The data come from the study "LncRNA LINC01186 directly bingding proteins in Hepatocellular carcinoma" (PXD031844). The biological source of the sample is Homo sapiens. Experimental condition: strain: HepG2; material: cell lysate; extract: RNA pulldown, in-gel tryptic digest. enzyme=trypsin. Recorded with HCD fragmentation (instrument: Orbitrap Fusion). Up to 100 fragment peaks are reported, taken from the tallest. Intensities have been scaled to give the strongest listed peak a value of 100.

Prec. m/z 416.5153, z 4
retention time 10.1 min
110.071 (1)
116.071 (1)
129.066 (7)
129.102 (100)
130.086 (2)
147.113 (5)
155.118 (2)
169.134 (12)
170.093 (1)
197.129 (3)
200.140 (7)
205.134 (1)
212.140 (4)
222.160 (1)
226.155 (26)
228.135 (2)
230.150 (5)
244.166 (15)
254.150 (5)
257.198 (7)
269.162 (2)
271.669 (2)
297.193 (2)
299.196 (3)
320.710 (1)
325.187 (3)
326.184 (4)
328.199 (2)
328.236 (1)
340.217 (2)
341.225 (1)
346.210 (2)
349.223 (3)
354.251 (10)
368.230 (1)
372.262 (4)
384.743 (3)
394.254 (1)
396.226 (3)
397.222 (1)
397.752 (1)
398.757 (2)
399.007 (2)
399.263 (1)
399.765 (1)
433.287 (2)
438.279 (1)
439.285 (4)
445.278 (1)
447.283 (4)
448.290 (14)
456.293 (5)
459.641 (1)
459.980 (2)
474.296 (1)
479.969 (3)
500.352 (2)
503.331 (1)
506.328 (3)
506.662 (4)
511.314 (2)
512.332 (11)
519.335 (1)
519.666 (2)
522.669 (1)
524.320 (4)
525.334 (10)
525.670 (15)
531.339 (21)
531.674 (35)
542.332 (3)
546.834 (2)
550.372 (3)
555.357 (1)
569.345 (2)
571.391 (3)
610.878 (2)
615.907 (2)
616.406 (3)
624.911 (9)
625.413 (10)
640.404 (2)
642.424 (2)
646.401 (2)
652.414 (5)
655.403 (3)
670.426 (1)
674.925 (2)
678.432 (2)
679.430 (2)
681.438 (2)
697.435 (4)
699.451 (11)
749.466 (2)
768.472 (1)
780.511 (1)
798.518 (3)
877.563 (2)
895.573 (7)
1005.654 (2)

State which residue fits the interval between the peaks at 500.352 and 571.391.
That is a gap of 71.039, so it matches alanine (A) (residue mass 71.037).

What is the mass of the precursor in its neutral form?
Neutral mass = 4 × (m/z − 1.00728) = 1662.032 Da.

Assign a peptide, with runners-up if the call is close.
  AGGTKPKKPVGAAKKPK 0.99

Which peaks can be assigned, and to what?
  129.066 b2
  129.102 y1-H2O
  130.086 y1-NH3
  147.113 y1
  226.155 y2-H2O
  228.135 VGA internal
  244.166 y2
  254.150 PVG internal
  299.196 y9^3
  325.187 PVGA internal
  328.199 GAAK internal
  328.236 AKK internal
  354.251 y3-H2O
  372.262 y3
  384.743 b8^2
  396.226 PVGAA internal
  397.222 b5-H2O
  398.757 y16^4
  399.007 y16^4 M+1
  399.765 y8^2
  448.290 y9^2
  459.641 y13^3
  459.980 y13^3 M+1
  500.352 y4
  511.314 b11^2
  512.332 y10^2
  524.320 PVGAAK internal
  531.339 y16^3
  531.674 y16^3 M+1
  546.834 b12^2
  550.372 PKKPV internal
  571.391 y5
  616.406 y12-NH3^2
  624.911 y12^2
  625.413 y12^2 M+1
  642.424 y6
  646.401 b14^2
  699.451 y7
  768.472 b8
  798.518 y8
  895.573 y9